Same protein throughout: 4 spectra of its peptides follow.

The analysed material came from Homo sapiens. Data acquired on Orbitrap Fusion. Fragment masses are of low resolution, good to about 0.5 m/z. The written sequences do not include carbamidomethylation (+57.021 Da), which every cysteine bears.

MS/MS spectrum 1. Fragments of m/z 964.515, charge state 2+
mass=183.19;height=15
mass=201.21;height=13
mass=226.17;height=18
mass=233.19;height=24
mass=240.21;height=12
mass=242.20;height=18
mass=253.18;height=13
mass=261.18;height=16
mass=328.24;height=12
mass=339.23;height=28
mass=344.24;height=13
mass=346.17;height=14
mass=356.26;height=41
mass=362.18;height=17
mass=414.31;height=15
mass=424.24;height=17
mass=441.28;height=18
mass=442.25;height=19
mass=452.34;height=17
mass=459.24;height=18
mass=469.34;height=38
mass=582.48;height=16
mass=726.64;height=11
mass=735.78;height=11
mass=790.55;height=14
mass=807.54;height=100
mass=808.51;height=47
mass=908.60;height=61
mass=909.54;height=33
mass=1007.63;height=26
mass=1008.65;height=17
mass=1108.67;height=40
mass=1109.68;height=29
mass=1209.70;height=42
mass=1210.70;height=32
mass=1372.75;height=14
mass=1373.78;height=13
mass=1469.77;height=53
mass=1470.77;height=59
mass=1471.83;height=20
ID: LSGSNPYTTVTPQIINSK[Label:13C(6)15N(2)] [99%]
What each peak is:
y2	242.20
y3	356.26
y4	469.34
y5	582.48
y7	807.54
y8	908.60
y9	1007.63
y10	1108.67
y11	1209.70
y12	1372.75
y13	1469.77
y13^2	735.78
b2	201.21
b5	459.24
y3-17	339.23
y4-17	452.34
y7-17	790.55
y13-18^2	726.64
b2-18	183.19
b3-18	240.21
b5-18	441.28
b5-17	442.25
y7+i	808.51
y8+i	909.54
y9+i	1008.65
y10+i	1109.68
y11+i	1210.70
y12+i	1373.78
y13+i	1470.77

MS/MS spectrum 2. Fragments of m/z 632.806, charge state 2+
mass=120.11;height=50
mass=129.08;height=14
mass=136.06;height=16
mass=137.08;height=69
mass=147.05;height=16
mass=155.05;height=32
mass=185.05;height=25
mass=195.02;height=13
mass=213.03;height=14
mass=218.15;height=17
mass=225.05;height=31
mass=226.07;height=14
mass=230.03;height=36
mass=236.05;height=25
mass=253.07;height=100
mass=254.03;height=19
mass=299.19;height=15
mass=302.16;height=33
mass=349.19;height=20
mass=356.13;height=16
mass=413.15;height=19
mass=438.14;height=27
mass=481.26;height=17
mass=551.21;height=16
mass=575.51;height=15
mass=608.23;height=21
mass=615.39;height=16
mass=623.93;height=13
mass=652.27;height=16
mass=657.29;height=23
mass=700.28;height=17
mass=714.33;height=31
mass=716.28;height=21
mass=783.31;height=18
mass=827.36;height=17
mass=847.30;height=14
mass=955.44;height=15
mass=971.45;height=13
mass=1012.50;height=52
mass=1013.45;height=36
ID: DHGGALGPEEFK[Label:13C(6)15N(2)] [99%]
What each peak is:
y1	155.05
y2	302.16
y5	657.29
y6	714.33
y7	827.36
y9	955.44
y10	1012.50
y11^2	575.51
b2	253.07
b5	438.14
b6	551.21
b7	608.23
y1-18	137.08
y3-18	413.15
b2-17	236.05
b4-18	349.19
a2	225.05
p-18^2	623.93
Imm-F	120.11
y10+i	1013.45

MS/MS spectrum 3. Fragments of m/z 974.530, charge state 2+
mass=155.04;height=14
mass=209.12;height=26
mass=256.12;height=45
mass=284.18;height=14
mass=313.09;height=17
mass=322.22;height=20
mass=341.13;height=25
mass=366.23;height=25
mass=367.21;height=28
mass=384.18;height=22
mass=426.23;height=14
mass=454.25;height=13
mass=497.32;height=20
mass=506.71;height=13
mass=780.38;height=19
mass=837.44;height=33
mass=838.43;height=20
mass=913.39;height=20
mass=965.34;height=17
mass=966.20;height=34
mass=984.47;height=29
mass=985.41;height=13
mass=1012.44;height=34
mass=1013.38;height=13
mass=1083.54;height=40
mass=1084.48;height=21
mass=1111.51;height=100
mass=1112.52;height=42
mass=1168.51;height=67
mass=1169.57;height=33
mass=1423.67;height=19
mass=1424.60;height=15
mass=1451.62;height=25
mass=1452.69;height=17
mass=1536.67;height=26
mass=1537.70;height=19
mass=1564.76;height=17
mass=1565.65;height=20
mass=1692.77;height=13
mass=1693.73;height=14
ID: R[Label:13C(6)15N(4)]QFASQANVVGPWIQTK[Label:13C(6)15N(2)] [99%]
What each peak is:
y1	155.04
y2	256.12
y3	384.18
y4	497.32
y6	780.38
y7	837.44
b8	913.39
b9	1012.44
b9^2	506.71
b10	1111.51
b11	1168.51
b13	1451.62
b14	1564.76
b15	1692.77
y3-18	366.23
y3-17	367.21
a9	984.47
a10	1083.54
a13	1423.67
p-18^2	965.34
y7+i	838.43
b9+i	1013.38
b10+i	1112.52
b11+i	1169.57
b13+i	1452.69
b14+i	1565.65
b15+i	1693.73

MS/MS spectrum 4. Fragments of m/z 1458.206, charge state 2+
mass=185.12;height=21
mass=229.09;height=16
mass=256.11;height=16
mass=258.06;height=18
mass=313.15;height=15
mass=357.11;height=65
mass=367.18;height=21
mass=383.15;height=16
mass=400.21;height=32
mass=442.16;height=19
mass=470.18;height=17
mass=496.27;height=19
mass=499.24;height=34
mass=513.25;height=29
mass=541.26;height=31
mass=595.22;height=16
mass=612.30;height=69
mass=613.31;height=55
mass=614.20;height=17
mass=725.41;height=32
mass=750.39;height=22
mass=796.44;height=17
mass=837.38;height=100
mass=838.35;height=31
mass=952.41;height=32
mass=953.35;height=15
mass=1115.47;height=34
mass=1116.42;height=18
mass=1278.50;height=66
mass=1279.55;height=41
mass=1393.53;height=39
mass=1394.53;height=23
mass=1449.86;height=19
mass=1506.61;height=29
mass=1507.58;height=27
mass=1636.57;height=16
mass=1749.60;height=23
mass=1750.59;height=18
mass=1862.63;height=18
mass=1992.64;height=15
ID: VEQIAAIAQELNELDYYDSHNVNTR[Label:13C(6)15N(4)] [99%]
What each peak is:
y1	185.12
y3	400.21
y4	499.24
y5	613.31
y6	750.39
y7	837.38
y8	952.41
y9	1115.47
y10	1278.50
y11	1393.53
y12	1506.61
y14	1749.60
y15	1862.63
b2	229.09
b3	357.11
b4	470.18
b5	541.26
b6	612.30
b7	725.41
b8	796.44
y3-17	383.15
b6-17	595.22
a4	442.16
a5	513.25
y5+i	614.20
y7+i	838.35
y8+i	953.35
y9+i	1116.42
y10+i	1279.55
y11+i	1394.53
y12+i	1507.58
y14+i	1750.59

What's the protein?
Alpha-actinin-4 (ACTN4, O43707).

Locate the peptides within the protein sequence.
VEQIAAIAQELNELDYYDSHNVNTR (470-494), LSGSNPYTTVTPQIINSK (605-622), RQFASQANVVGPWIQTK (652-668), DHGGALGPEEFK (780-791).

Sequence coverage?
The sequence coverage is 72 of 911 residues, equal to 8%.